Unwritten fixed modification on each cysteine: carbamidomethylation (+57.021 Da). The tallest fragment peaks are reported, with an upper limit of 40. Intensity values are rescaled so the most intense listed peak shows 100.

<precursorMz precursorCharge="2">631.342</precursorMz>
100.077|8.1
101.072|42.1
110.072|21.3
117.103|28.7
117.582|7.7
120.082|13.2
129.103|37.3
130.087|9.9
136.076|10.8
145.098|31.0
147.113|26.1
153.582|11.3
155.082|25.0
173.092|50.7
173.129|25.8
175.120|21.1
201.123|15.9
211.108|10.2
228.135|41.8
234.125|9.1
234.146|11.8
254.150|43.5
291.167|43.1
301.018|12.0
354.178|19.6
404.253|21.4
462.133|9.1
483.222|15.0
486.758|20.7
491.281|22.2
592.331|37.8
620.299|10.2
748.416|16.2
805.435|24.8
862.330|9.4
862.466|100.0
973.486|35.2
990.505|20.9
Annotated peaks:
ion	m/z
y1 +K	147.113
y2 +S	234.146
y3 +G	291.167
y4 +L	404.253
y5 +S	491.281
y6 +T	592.331
y8 +GV	748.416
y9 +G	805.435
y10 +G	862.466
y11 +Q	990.505
b2 +AT	173.092
y1-18	129.103
y1-17	130.087
y11-17	973.486
y11-18^2+	486.758
b2-18	155.082
b3-18	254.150
a2	145.098
internal TV-28	173.129
internal TV	201.123
internal VQ	228.135
imm. Q	101.072
Likeliest peptide: ATVQGGGVTSLGSK
Confidence: firm, 99%
Calculated monoisotopic mass: 1260.6674 Da | Explained intensity: 76% | Bonds covered: 11 of 13 | Protein: Acyl-[acyl-carrier-protein]--UDP-N-acetylglucosamine O-acyltransferase (lpxA, A0A0K2GG54) | Taxon: Nitrospira moscoviensis | Observed mass: 1260.669 Da | Stretches of unproven order: A1-T2, G7-V8

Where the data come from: The sample was taken from Nitrospira moscoviensis. Experimental condition: strain: M-1; genome: NZ_CP011801.1; material: cells; medium: NOB mineral salts medium with nitrite; setting: membrane bioreactor, steady state; extract: membrane protein fraction (DDM solubilised). Enzyme: trypsin. Instrument | Q Exactive.